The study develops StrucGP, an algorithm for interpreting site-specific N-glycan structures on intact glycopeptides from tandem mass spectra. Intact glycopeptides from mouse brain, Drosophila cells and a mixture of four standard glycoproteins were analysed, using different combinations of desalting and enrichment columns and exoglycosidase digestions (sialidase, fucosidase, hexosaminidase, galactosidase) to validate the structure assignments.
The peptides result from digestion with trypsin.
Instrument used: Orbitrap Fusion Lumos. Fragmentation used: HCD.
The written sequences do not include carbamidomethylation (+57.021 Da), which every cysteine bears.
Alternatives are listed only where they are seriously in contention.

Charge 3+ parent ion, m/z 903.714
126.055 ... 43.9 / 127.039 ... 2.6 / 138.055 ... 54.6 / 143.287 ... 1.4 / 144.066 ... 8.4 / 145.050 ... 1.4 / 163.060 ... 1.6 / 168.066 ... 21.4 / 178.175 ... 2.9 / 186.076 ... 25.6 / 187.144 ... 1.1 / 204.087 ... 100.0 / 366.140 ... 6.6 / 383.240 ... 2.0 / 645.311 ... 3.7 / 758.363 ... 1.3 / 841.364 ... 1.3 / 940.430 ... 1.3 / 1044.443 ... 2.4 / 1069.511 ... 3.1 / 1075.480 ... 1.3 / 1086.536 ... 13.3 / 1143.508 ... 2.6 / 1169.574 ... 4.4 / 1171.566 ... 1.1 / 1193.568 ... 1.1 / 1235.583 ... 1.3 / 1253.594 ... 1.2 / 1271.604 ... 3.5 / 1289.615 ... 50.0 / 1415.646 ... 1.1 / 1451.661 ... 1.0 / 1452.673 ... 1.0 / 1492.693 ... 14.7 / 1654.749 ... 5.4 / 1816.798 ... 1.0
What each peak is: 383.240 y3 +HVK; 758.363 y7; 841.364 b8; 940.430 b9 +V; 187.144 a2; 138.055 oxonium HexNAc fragment; 144.066 oxonium HexNAc fragment; 168.066 oxonium HexNAc-2H2O; 186.076 oxonium HexNAc-H2O; 204.087 oxonium HexNAc; 366.140 oxonium HexHexNAc; 645.311 Y1(2+); 1086.536 Y0; 1289.615 Y1; 1492.693 Y2; 1654.749 Y3; 1816.798 Y4
Rank 1: TLN(HexNAc4Hex5)CSGAHVK (fairly high)
Mods: an N-glycan of composition HexNAc4Hex5 on N3; Elemental formula: C106H177N19O60S; Theoretical neutral mass: 2708.1104 Da; Share of listed intensity explained: 80%; Cleavages seen: 4 of 9; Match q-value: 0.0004; Source protein: Disintegrin and metalloproteinase domain-containing protein 22 (Adam22, Q9R1V6)